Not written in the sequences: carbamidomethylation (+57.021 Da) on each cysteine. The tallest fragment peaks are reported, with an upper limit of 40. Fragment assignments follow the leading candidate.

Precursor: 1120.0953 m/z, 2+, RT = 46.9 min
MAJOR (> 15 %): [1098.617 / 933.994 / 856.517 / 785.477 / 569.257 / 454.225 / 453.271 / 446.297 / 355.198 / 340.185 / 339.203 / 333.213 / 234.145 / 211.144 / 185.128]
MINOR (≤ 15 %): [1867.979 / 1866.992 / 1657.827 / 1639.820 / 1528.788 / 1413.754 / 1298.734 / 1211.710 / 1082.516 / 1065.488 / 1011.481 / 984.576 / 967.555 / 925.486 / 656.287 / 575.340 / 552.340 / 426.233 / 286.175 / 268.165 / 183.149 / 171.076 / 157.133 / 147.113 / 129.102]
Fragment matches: y7 = 785.477, y10 = 1098.617, y2 = 234.145, y8 = 856.517, y3 = 333.213, y4 = 446.297, int. PLE = 340.185, int. PLQ = 339.203, int. PLEI = 453.271, b4-H2O = 355.198, int. PLQDD = 569.257, b2 = 185.128, y17 2+ = 933.994, int. PL = 211.144, y14 = 1528.788, y5 = 575.340, int. PL-CO = 183.149, b3-H2O = 268.165, int. PLEIV = 552.340, y12 = 1298.734, a2 = 157.133, int. PLQDDS = 656.287, b3 = 286.175, y9 = 984.576, y13 = 1413.754, y17-NH3 2+ = 925.486, y1 = 147.113, y11 = 1211.710, y15-NH3 = 1639.820, y17 = 1866.992, int. SPLQ = 426.233, y1-H2O = 129.102, y9-NH3 = 967.555
Top candidate: ALTSPLQDDSINQAPLEIVSK 99%
Molecular formula: C97H163N25O35 | Error: +0.8 ppm | Intensity explained: 89% | Backbone bonds with an ion: 16 of 20 | Precursor neutral mass: 2238.176 Da

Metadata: The sample: run type: standard. The experiment used HCD for fragmentation. Source: synthetic peptides.